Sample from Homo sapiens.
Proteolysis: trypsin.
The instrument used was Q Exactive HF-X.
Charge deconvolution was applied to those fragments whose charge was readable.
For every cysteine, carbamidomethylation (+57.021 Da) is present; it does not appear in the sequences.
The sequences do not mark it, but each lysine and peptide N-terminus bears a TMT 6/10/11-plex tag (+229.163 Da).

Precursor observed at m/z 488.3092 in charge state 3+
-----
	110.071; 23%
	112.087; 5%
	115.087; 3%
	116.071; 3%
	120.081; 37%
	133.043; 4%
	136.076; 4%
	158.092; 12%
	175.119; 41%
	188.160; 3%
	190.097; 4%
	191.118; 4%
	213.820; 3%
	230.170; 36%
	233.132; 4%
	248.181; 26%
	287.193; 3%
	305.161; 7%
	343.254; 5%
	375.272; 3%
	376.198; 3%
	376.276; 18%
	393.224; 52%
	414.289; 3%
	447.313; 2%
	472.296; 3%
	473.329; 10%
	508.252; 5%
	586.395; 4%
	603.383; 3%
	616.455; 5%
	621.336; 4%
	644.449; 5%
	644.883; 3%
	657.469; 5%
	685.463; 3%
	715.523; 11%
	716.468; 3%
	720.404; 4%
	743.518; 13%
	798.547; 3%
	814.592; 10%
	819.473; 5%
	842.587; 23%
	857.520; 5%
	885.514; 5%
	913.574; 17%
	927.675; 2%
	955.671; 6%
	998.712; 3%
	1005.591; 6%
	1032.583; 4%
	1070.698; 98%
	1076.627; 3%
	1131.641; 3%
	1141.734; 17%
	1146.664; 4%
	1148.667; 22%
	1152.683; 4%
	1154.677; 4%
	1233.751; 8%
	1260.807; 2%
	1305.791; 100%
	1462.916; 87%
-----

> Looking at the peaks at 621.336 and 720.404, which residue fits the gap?
Measured gap 99.068 versus residue mass 99.068: a match to valine (V).

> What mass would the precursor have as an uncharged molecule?
1461.906 Da [(m/z − 1.00728) × 3].

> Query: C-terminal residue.
Arginine, written R.

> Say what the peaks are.
1070.698 [b(6)] | 1462.916 [prec] | 393.224 [y(3)] | 175.119 [y(1)] | 120.081 [imm. F] | 230.170 [cleaved tag] | 842.587 [b(4)] | 1141.734 [b(7)] | 743.518 [b(3)] | 158.092 [y(1)-NH3] | 715.523 [a(3)] | 814.592 [a(4)] | 305.161 [y(2)-NH3] | 955.671 [b(5)] | 644.449 [b(2)] | 819.473 [y(7)] | 508.252 [y(4)] | 616.455 [a(2)] | 112.087 [imm. R-NH3] | 720.404 [y(6)] | 621.336 [y(5)] | 376.198 [y(3)-NH3] | 287.193 [b(1)] | 927.675 [a(5)]

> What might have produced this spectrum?
#1 GKVVIDAFR, 0.99

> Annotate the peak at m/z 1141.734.
You are looking at b(7) at m/z 1141.734, which corresponds to the first 7 residues (GKVVIDA), charge 1+.